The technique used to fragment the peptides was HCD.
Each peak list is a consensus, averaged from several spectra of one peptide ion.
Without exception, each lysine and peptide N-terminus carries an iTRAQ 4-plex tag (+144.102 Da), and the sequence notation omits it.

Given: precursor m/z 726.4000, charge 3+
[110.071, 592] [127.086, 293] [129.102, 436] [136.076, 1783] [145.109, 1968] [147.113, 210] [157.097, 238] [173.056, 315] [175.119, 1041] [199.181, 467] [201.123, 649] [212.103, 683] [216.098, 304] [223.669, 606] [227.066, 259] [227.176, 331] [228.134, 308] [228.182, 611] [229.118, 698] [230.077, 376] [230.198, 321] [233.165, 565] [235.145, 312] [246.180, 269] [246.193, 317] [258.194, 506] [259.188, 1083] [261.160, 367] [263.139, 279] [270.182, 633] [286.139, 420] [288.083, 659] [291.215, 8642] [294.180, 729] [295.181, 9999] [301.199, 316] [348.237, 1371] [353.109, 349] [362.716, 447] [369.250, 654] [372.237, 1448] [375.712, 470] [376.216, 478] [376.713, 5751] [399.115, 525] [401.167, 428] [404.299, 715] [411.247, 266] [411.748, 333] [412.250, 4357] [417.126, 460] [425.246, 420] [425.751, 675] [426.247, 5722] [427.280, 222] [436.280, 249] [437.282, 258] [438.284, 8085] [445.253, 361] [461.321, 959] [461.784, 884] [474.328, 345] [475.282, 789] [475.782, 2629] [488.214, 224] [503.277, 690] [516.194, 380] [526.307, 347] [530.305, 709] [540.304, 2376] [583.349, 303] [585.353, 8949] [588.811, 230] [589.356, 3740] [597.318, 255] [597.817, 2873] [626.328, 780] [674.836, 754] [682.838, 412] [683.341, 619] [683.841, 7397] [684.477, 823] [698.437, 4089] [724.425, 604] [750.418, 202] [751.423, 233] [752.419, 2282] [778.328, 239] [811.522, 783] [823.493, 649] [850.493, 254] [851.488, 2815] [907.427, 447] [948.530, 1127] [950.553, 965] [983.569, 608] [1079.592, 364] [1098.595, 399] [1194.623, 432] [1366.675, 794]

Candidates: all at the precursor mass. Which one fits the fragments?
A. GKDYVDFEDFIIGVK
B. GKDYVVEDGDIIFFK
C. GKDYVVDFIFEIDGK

B, peptide GKDYVVEDGDIIFFK.

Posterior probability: 99%
Interpreted peaks: 295.181 -> b_3++; 585.353 -> y_3+; 291.215 -> y_1+; 438.284 -> y_2+; 683.841 -> b_10++; 376.713 -> b_4++; 426.247 -> b_5++; 698.437 -> y_4+; 589.356 -> b_3+; 597.817 -> b_8++; 851.488 -> b_5+; 475.782 -> b_6++; 540.304 -> b_7++; 752.419 -> b_4+; 145.109 -> cleaved tag; 136.076 -> Imm-Y; 950.553 -> b_6+; 1366.675 -> b_10+; 811.522 -> y_5+; 626.328 -> b_9++; 674.836 -> b_10-H2O++; 229.118 -> int(VE); 288.083 -> int(DGD); 201.123 -> int(VE-CO); 823.493 -> a_5+; 983.569 -> y_7+; 724.425 -> a_4+; 233.165 -> int(IF-CO); 199.181 -> int(II-CO); 417.126 -> int(EDGD); 1194.623 -> b_8+; 401.167 -> int(VEDG); 286.139 -> int(GDI); 1098.595 -> y_8+; 261.160 -> int(IF); 1079.592 -> b_7+; 474.328 -> b_2+; 227.176 -> int(II); 173.056 -> int(DG); 235.145 -> int(YV-CO); 263.139 -> int(YV); 588.811 -> b_8-H2O++